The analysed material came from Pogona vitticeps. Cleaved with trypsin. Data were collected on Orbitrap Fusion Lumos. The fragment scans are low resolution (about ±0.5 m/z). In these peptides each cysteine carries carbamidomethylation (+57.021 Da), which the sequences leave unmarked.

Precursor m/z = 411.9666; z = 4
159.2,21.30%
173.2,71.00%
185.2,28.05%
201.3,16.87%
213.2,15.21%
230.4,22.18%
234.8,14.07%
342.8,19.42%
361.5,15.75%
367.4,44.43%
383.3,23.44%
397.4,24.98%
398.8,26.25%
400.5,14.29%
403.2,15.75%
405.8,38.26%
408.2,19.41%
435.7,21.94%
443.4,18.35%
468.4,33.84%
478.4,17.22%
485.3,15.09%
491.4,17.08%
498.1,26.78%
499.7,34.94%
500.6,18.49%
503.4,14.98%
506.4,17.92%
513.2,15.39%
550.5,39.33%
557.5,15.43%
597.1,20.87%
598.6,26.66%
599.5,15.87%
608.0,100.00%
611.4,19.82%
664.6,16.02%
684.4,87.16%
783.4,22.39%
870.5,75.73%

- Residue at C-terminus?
  Lysine, written K.

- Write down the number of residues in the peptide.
  Length: 15 residues.

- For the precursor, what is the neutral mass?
  Neutral mass = 4 × (m/z − 1.00728) = 1643.837 Da.

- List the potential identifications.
  ETSLDTKSVSEAHLK
P(correct): 0.99

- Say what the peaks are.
  397.4 y3 +HLK, 468.4 y4 +A, 234.8 y4²⁺, 597.1 y5 +E, 684.4 y6 +S, 342.8 y6²⁺, 783.4 y7 +V, 870.5 y8 +S, 435.7 y8²⁺, 499.7 y9²⁺ +K, 550.5 y10²⁺ +T, 367.4 y10³⁺, 608.0 y11²⁺ +D, 405.8 y11³⁺, 664.6 y12²⁺ +L, 443.4 y12³⁺

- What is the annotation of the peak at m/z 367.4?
  The signal at m/z 367.4 is annotated y10³⁺: the last 10 residues (TKSVSEAHLK), charge 3+.

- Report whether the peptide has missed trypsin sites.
  Missed cleavages: 1; C-terminal to K7.

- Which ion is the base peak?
  The identity of the m/z 608.0 peak is y11²⁺: the last 11 residues (DTKSVSEAHLK), charge 2+.